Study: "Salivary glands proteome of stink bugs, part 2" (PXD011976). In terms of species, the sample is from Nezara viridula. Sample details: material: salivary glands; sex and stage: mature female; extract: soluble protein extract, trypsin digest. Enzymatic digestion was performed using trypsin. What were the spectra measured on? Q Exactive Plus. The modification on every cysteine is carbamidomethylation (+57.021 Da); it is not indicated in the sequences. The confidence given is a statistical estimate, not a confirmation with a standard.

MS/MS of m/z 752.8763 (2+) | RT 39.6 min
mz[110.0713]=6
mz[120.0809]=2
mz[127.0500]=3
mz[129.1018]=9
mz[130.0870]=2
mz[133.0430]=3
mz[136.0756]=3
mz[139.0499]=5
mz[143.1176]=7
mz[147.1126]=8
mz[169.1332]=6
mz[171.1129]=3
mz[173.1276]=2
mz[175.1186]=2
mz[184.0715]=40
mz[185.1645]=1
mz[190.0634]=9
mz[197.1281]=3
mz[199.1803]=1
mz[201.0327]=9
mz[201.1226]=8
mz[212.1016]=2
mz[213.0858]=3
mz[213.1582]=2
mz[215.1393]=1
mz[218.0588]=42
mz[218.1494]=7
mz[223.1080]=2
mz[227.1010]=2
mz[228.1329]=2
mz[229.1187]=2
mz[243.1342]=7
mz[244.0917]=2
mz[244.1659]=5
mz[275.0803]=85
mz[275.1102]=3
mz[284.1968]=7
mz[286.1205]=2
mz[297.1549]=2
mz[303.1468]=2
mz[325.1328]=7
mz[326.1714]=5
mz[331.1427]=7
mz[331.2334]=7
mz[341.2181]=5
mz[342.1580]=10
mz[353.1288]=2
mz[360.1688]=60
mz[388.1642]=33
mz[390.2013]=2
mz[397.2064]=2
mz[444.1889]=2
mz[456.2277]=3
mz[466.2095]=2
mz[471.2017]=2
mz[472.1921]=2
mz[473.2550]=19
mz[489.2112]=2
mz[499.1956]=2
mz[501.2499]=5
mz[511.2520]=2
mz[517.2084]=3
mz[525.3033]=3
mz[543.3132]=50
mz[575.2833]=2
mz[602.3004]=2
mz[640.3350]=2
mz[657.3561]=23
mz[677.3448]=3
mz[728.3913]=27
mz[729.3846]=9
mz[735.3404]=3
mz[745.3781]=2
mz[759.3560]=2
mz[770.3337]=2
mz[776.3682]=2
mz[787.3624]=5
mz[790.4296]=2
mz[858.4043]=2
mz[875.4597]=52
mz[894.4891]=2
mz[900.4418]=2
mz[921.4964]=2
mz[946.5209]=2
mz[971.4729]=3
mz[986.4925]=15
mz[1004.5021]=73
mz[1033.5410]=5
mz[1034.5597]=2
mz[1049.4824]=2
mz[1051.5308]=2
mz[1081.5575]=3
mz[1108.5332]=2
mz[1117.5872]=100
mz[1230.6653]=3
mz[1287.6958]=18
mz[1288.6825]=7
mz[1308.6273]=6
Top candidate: GCGIIEFANPDLAK - almost certain, 99%
Calculated mass: 1503.7392 Da
Error: -0.7 ppm
Share of listed intensity explained: 76%
Backbone bonds with an ion: 11 of 13
Organism: Nezara viridula
Labelled peaks: imm(F) at 120.0809, y1-H2O+ at 129.1018, y1-NH3+ at 130.0870, imm(C(cam)) at 133.0430, GI-CO internal at 143.1176, y1+ at 147.1126, GI internal at 171.1129, a2+ at 190.0634, y2-NH3+ at 201.1226, NP internal at 212.1016, PD internal at 213.0858, IE-CO internal at 215.1393, b2+ at 218.0588, y2+ at 218.1494, DL internal at 229.1187, IE internal at 243.1342, b3+ at 275.0803, GII internal at 284.1968, PDL internal at 326.1714, CGI internal at 331.1427, y3+ at 331.2334, a4+ at 360.1688, b4+ at 388.1642, IEF internal at 390.2013, PDLA internal at 397.2064, a5+ at 473.2550, b5+ at 501.2499, y5-H2O+ at 525.3033, y5+ at 543.3132, y6-NH3+ at 640.3350, y6+ at 657.3561, y7+ at 728.3913, y8+ at 875.4597, y9-H2O+ at 986.4925, y9+ at 1004.5021, y10+ at 1117.5872, y11+ at 1230.6653, y12+ at 1287.6958